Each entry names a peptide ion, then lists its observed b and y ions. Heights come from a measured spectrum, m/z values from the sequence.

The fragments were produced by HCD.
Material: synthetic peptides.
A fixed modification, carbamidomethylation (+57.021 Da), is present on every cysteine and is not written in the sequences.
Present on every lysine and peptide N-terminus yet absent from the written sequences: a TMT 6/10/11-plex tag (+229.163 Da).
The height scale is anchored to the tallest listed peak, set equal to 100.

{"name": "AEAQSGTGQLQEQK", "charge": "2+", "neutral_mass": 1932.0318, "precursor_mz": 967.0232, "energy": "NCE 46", "peak_mz": [301.207,376.276,430.250,501.287,504.334,629.346,633.377,716.378,761.435,773.399,874.447,931.468,1059.527,1172.611,1300.669], "intensity": [56.98,29.00,100.00,46.00,18.01,38.99,11.00,15.00,7.00,12.00,8.00,11.00,12.00,2.00,1.00], "label": ["b1","y1","b2","b3","y2","b4","y3","b5","y4","b6","b7","b8","b9","b10","b11"]}

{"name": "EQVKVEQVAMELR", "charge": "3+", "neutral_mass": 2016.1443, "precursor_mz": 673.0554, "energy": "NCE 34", "peak_mz": [175.119,288.203,359.213,417.246,472.302,487.271,521.837,548.286,586.358,619.323,650.387,699.922,716.413,718.392,735.440,765.947,800.960,829.977,846.450,865.482,922.024,975.493,1074.561], "intensity": [41.99,100.00,18.01,2.00,32.01,11.00,21.00,4.00,42.99,11.00,54.00,50.00,13.00,7.00,73.00,9.00,30.00,18.01,18.01,89.01,18.01,11.00,12.00], "label": ["y1","y2","b1","y3","b4++","b2","b5++","y4","b6++","y5","b7++","b8++","y10++","y6","b9++","y11++","b10++","y12++","y7","b11++","b12++","y8","y9"]}

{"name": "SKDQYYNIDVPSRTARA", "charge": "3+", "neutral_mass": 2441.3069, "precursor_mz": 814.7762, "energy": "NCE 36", "peak_mz": [246.156,317.202,379.717,395.247,418.241,429.251,459.276,486.765,540.808,600.328,622.340,674.460,679.361,681.860,735.903,758.427,789.487,793.417,827.421,842.951,857.495,884.934,917.546,972.522,1080.609,1099.086,1243.672,1585.826,1653.834], "intensity": [2.00,3.00,7.00,30.00,4.00,100.00,12.00,3.00,13.00,2.00,10.00,2.00,21.00,2.00,6.00,6.00,16.00,32.01,10.00,4.00,12.00,1.00,3.00,3.00,3.00,4.00,2.00,9.00,1.00], "label": ["y2","b1","y7++","b3++","y4","y8++","b4++","y9++","b5++","y11++","b6++","b2","b7++","y12++","b8++","y7","b3","b9++","y14++","b10++","y8","y15++","b4","y9","b5","b15++","b6","b9","y14"]}

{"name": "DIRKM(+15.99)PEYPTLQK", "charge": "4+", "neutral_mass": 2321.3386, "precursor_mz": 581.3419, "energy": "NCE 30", "peak_mz": [252.671,309.213,345.197,373.563,376.276,408.263,448.928,486.324,489.795,503.283,504.334,535.634,559.841,569.316,570.328,607.011,617.418,649.697,660.057,672.889,718.466,754.421,815.519,853.471,910.013,974.042,978.582,1204.677], "intensity": [7.00,9.00,72.02,10.00,54.00,23.00,39.99,6.00,3.00,31.01,100.00,20.00,4.00,89.01,20.00,56.01,50.98,20.00,81.01,10.00,25.00,15.00,24.00,23.00,8.00,4.00,6.00,2.00], "label": ["y2++","y3++","b1","b5+++","y1","y5++","b7+++","b4++","y6++","b8+++","y2","b9+++","b5++","b10+++","y10+++","b11+++","y3","b12+++","y12+++","b7++","y4","b8++","y5","b10++","b11++","b12++","y6","y8"]}

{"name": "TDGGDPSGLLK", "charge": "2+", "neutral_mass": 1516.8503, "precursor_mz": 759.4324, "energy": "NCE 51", "peak_mz": [331.218,376.276,446.245,489.360,503.266,560.288,602.444,659.465,675.315,746.497,772.367,843.550,859.399,916.421], "intensity": [30.00,56.01,81.01,22.00,20.00,23.00,4.00,6.00,100.00,4.00,3.00,8.00,6.00,6.00], "label": ["b1","y1","b2","y2","b3","b4","y3","y4","b5","y5","b6","y6","b7","b8"]}